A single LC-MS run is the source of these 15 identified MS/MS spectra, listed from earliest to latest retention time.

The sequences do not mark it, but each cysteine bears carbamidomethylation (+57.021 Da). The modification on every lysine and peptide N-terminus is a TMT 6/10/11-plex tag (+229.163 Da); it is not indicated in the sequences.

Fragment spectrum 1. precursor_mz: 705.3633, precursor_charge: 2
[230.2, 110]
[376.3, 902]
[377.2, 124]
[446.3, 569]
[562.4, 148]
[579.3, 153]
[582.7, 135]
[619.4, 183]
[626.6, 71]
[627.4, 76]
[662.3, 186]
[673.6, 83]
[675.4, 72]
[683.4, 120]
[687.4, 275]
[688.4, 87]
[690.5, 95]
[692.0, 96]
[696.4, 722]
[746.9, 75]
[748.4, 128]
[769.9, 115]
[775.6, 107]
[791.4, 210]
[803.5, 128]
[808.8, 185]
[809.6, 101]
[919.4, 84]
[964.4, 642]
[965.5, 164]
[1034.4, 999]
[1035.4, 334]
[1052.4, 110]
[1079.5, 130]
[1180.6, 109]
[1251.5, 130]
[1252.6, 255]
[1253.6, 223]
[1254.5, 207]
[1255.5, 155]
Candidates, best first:
#1 TDSEEQDK, confident, 99%
Error: +2.3 ppm
Neutral mass: 1408.712 Da
Peak labels:
- b7, 1034.4
- y1, 376.3
- p-H2O^2, 696.4
- y6, 964.4
- b2, 446.3
- b7+i, 1035.4
- b5, 791.4
- b4, 662.3
- y3, 619.4
- y6+i, 965.5
- y7, 1079.5
- y4, 748.4
- y1+i, 377.2
- b6, 919.4

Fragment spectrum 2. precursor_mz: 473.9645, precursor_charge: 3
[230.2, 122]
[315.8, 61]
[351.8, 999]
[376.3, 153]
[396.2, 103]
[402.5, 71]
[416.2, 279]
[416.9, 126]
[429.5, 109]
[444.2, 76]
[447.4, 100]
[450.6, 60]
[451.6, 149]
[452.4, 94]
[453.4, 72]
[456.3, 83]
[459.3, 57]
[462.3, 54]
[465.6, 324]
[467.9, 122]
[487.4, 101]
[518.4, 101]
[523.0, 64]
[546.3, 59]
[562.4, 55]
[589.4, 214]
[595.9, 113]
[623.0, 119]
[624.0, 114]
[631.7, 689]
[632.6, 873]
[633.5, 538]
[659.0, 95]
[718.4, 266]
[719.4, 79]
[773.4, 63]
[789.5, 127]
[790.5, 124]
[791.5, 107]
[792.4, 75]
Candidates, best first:
#1 KDEAAAK, confident, 99%
Error: +1.1 ppm
Neutral mass: 1418.872 Da
Peak labels:
- b2^2, 351.8
- b3^2, 416.2
- y5, 718.4
- y4, 589.4
- y1, 376.3
- y2-H2O, 429.5
- b5^2, 487.4
- y3, 518.4
- y2, 447.4
- y5+i, 719.4
- b6^2, 523.0

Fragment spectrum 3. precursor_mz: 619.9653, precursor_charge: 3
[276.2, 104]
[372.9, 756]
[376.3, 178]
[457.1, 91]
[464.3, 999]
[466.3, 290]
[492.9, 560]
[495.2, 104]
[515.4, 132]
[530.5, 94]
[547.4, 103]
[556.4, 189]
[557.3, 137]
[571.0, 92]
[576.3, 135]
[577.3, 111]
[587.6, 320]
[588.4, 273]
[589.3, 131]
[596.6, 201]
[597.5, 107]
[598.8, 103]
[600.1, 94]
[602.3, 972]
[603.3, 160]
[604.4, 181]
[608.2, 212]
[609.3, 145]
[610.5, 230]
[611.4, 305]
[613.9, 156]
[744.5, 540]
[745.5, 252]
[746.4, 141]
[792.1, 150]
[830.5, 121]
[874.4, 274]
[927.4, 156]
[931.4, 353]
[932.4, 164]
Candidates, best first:
#1 SEANDQGPPGEDGVTR, probable, 90%
Error: +2.0 ppm
Neutral mass: 1856.874 Da
Peak labels:
- y9^2, 464.3
- y10^2, 492.9
- b7, 931.4
- b6, 874.4
- b7+i, 932.4
- y9, 927.4
- b14^2, 792.1
- y8, 830.5
- y2, 276.2
- y5, 547.4

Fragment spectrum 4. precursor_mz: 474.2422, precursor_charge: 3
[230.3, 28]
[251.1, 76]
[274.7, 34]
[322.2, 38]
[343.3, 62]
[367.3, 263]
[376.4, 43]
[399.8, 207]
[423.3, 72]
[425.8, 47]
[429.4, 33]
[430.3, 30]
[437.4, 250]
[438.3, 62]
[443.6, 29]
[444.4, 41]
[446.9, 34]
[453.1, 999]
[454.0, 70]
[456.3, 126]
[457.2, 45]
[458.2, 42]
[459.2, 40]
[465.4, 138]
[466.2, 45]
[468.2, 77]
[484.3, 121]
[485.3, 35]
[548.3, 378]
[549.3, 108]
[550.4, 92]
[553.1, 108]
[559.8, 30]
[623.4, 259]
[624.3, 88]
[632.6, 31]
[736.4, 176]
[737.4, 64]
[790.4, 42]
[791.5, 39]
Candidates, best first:
#1 YTEIHPEM(ox)R, probable, 95%
Error: +2.0 ppm
Neutral mass: 1419.705 Da
Peak labels:
- y4, 548.3
- b3, 623.4
- b5^2, 437.4
- y6^2, 399.8
- b4, 736.4
- y4+i, 549.3
- b3+i, 624.3
- b4+i, 737.4
- y5^2, 343.3
- y2, 322.2
- y4^2, 274.7

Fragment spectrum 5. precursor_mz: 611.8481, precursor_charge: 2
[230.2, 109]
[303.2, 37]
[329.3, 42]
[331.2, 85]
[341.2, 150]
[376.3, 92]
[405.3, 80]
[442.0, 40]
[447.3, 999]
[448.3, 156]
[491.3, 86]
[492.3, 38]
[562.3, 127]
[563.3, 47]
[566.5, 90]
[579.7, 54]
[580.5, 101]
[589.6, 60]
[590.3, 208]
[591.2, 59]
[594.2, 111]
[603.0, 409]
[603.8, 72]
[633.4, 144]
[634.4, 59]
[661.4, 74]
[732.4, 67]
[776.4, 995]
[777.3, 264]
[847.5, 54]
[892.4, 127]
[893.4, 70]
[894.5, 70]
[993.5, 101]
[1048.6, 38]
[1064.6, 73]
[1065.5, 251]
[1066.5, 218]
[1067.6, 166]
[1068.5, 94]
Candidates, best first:
#1 TCVADAK, confident, 99%
Error: +1.9 ppm
Neutral mass: 1221.682 Da
Peak labels:
- y2, 447.3
- b5, 776.4
- p-H2O^2, 603.0
- b5+i, 777.3
- b3, 590.3
- y2+i, 448.3
- y4, 633.4
- y3 or a3, 562.3
- y6, 892.4
- y1, 376.3
- b2, 491.3
- b1, 331.2
- b4, 661.4
- y6+i, 893.4
- y5, 732.4
- b3+i, 591.2
- y4+i, 634.4
- b6, 847.5
- b2+i, 492.3
- a1, 303.2

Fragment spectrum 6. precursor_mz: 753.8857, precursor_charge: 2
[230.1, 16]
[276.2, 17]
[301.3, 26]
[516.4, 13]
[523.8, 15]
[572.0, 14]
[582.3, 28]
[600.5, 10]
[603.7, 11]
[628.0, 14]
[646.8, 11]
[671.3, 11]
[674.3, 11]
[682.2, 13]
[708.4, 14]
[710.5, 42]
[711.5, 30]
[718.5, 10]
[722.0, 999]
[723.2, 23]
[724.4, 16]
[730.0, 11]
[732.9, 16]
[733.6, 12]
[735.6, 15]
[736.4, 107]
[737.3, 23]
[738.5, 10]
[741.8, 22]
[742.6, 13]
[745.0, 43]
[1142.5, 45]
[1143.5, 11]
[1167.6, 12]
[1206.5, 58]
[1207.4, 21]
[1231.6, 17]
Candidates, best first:
#1 APMAAQGM(ox)VETR, probable, 90%
Error: +2.3 ppm
Neutral mass: 1505.757 Da
Peak labels:
- y11, 1206.5
- p-H2O^2, 745.0
- b4-H2O, 582.3
- b1, 301.3
- y11+i, 1207.4
- b10, 1231.6
- y2, 276.2

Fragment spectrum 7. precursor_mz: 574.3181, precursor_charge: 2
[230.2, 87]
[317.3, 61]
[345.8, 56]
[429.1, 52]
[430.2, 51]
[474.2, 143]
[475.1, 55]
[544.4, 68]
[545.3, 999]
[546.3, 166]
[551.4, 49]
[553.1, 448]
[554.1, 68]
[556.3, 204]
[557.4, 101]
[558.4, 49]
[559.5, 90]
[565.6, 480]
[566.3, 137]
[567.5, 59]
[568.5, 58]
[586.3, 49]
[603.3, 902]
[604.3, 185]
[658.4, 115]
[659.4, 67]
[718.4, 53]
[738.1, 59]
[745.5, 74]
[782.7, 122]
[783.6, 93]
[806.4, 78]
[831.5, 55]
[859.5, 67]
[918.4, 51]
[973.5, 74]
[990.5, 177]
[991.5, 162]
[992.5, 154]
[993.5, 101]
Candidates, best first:
#1 SLDLSNNR, confident, 99%
Error: +1.8 ppm
Neutral mass: 1146.622 Da
Peak labels:
- b3, 545.3
- y5, 603.3
- p-H2O^2, 565.6
- y5+i, 604.3
- b3+i, 546.3
- b4, 658.4
- b5, 745.5
- b7, 973.5
- b6, 859.5
- b1, 317.3
- y6, 718.4
- y5-NH3, 586.3

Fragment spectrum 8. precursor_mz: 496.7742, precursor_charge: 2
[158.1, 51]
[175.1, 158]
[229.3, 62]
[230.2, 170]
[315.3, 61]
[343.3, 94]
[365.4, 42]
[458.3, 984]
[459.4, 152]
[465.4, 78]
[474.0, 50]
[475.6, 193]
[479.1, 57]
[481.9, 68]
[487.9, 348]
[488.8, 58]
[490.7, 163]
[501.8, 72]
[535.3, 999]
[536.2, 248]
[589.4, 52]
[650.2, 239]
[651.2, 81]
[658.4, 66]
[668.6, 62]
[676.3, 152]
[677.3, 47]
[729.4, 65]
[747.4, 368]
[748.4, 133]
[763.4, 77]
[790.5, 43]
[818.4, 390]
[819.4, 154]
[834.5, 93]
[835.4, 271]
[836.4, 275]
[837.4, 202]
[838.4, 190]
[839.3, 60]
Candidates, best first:
#1 IDMSAAR, confident, 99%
Error: +1.5 ppm
Neutral mass: 991.534 Da
Peak labels:
- y5, 535.3
- b2, 458.3
- b6, 818.4
- b5, 747.4
- p-H2O^2, 487.9
- y5+i, 536.2
- y6, 650.2
- y1, 175.1
- b6+i, 819.4
- b2+i, 459.4
- b4, 676.3
- b5+i, 748.4
- b1, 343.3
- y6+i, 651.2
- b4-H2O, 658.4
- b5-H2O, 729.4
- a1, 315.3
- b3, 589.4
- y1-NH3, 158.1
- b4+i, 677.3
- a6, 790.5

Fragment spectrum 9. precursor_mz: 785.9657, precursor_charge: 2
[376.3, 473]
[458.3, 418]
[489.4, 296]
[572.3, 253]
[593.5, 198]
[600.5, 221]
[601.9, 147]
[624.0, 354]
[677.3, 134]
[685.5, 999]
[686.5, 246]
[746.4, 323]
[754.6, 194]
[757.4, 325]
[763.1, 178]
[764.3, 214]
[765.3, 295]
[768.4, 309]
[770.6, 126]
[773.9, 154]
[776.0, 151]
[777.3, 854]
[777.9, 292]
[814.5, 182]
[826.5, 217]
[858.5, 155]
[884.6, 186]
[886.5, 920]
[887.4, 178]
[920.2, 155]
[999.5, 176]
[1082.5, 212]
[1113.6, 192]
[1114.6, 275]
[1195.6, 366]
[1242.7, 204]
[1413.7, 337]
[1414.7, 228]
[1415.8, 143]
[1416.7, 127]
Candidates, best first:
#1 VENGQEPVIK, confident, 99%
Error: +2.3 ppm
Neutral mass: 1569.917 Da
Peak labels:
- y4, 685.5
- b6, 886.5
- p-H2O^2, 777.3
- y1, 376.3
- b2, 458.3
- b9, 1195.6
- b5, 757.4
- y2, 489.4
- p-NH3^2, 777.9
- b3, 572.3
- y4+i, 686.5
- b8, 1082.5
- y9, 1242.7
- y8, 1113.6
- y5, 814.5
- b6+i, 887.4
- y7, 999.5

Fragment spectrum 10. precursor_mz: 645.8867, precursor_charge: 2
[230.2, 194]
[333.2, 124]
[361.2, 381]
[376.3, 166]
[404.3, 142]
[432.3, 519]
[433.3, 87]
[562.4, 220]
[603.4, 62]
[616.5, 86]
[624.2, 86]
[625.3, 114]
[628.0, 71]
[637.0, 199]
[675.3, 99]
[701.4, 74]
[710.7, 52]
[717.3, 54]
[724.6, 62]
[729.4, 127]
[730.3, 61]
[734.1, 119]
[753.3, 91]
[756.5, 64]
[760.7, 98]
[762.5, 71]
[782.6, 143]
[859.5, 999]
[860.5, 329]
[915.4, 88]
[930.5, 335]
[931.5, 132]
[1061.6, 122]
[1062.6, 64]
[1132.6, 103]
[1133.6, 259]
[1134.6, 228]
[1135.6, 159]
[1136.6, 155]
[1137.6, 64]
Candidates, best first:
#1 MAPSLWK, confident, 99%
Error: +1.3 ppm
Neutral mass: 1289.759 Da
Peak labels:
- y5, 859.5
- b2, 432.3
- b1, 361.2
- y6, 930.5
- y5+i, 860.5
- y2, 562.4
- p-H2O^2, 637.0
- y1, 376.3
- a2, 404.3
- y6+i, 931.5
- b5, 729.4
- a1, 333.2
- y3, 675.3
- b6, 915.4
- b2+i, 433.3
- a5, 701.4
- y4, 762.5
- b5+i, 730.3

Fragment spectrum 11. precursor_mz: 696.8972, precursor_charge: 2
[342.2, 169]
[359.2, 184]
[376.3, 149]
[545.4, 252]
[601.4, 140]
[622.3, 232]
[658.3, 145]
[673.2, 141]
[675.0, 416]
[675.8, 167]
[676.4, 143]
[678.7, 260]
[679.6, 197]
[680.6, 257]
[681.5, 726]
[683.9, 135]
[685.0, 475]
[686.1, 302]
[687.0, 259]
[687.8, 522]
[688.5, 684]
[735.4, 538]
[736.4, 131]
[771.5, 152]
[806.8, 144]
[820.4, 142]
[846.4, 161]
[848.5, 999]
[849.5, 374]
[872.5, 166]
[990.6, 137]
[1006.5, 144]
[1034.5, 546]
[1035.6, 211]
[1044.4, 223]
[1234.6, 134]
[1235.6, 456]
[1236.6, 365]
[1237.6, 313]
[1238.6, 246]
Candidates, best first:
#1 GSFTLLWPSR, confident, 99%
Error: +2.5 ppm
Neutral mass: 1391.780 Da
Peak labels:
- b6, 848.5
- b7, 1034.5
- b5, 735.4
- p-H2O^2, 687.8
- b6+i, 849.5
- y4, 545.4
- b4, 622.3
- b7+i, 1035.6
- y3, 359.2
- y3-NH3, 342.2
- y7, 872.5
- y6, 771.5
- y5, 658.3
- a7, 1006.5
- b5+i, 736.4

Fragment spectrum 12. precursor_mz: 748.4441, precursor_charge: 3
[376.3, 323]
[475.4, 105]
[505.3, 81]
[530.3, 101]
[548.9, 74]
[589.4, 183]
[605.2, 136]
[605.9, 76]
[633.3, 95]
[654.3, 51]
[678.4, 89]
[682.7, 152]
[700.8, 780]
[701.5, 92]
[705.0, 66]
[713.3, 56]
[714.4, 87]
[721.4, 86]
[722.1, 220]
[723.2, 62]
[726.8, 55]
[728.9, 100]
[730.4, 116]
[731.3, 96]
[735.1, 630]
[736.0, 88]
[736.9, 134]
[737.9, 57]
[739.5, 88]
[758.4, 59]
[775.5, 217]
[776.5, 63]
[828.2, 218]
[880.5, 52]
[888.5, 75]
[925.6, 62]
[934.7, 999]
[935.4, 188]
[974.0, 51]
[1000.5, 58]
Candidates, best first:
#1 ILLGSEQGSLQLWNVK, probable, 90%
Error: +0.6 ppm
Neutral mass: 2242.310 Da
Peak labels:
- b15^2, 934.7
- b12^2, 735.1
- y1, 376.3
- b13^2, 828.2
- y4, 775.5
- y3, 589.4
- y2, 475.4
- b11^2, 678.4
- b8-H2O^2, 505.3
- y5, 888.5
- b9-H2O^2, 548.9
- y4+i, 776.5
- b15-H2O^2, 925.6
- y4-NH3, 758.4
- b5, 713.3

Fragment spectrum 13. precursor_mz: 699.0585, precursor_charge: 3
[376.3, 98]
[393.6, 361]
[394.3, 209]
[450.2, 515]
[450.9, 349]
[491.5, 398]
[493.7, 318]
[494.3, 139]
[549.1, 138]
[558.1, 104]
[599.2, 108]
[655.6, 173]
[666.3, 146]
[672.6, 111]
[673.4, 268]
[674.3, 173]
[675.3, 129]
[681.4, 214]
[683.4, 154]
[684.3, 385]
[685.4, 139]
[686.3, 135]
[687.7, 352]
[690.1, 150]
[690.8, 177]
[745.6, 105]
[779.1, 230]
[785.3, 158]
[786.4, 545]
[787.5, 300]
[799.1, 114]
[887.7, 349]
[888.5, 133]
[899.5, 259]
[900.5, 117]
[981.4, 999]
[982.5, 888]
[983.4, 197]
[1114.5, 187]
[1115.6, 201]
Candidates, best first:
#1 ALQMLLSQPVTYQAFR, probable, 90%
Error: +1.8 ppm
Neutral mass: 2094.154 Da
Peak labels:
- y8, 981.4
- b5, 786.4
- b6^2, 450.2
- y8^2, 491.5
- y5, 684.3
- b14^2, 887.7
- b5+i, 787.5
- b4, 673.4
- b6, 899.5
- b12-H2O^2, 779.1
- b8, 1114.5
- y11^2, 655.6
- y6, 785.3
- y5-H2O, 666.3
- y5+i, 685.4
- b6+i, 900.5
- y10^2, 599.2

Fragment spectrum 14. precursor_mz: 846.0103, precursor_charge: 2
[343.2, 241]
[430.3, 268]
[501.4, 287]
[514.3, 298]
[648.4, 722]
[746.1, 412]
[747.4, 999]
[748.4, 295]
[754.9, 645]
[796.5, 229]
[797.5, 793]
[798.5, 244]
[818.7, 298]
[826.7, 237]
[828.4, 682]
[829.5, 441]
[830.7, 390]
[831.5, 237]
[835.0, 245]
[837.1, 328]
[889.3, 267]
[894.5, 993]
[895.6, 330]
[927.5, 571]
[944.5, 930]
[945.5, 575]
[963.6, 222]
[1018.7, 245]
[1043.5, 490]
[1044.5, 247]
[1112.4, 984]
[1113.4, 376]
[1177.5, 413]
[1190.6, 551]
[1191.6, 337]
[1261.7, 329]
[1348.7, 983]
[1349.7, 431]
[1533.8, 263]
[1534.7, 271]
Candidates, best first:
#1 LSAFVFPGELLLR, confident, 99%
Error: +2.4 ppm
Neutral mass: 1690.006 Da
Peak labels:
- b5, 747.4
- b6, 894.5
- y12, 1348.7
- y8, 944.5
- y7, 797.5
- b4, 648.4
- y8+i, 945.5
- y10, 1190.6
- y9, 1043.5
- y12+i, 1349.7
- b9, 1177.5
- y10+i, 1191.6
- b6+i, 895.6
- y11, 1261.7
- p-H2O^2, 837.1
- y4, 514.3
- b5+i, 748.4
- b3, 501.4
- b2, 430.3
- y9+i, 1044.5
- y7+i, 798.5
- b1, 343.2
- a7, 963.6

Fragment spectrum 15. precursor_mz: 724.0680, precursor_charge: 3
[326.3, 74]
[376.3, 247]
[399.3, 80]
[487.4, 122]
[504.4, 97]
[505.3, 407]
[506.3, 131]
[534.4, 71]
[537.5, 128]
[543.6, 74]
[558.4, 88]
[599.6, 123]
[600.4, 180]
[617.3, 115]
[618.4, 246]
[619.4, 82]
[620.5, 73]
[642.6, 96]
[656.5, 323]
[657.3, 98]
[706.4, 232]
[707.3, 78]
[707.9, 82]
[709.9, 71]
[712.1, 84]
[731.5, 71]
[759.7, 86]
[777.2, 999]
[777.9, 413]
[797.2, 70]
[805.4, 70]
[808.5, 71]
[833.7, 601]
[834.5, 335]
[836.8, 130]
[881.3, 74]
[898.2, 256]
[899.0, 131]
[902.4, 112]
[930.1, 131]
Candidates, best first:
#1 MNAFSGVMMLQLLEK, probable, 90%
Error: +2.6 ppm
Neutral mass: 2169.182 Da
Peak labels:
- b12^2, 777.2
- b13^2, 833.7
- y2, 505.3
- b10^2, 656.5
- b14^2, 898.2
- y1, 376.3
- y3, 618.4
- y2+i, 506.3
- y3+i, 619.4
- y7-H2O^2, 543.6
- b8^2, 534.4
- y4, 731.5

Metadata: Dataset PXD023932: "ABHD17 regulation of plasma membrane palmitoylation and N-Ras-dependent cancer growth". Organism of origin: Homo sapiens. The sample: strain: OCI-AML3; material: cells. The protease used was trypsin. Fragmentation = CID. Expect fragment mass errors of up to 0.5 m/z.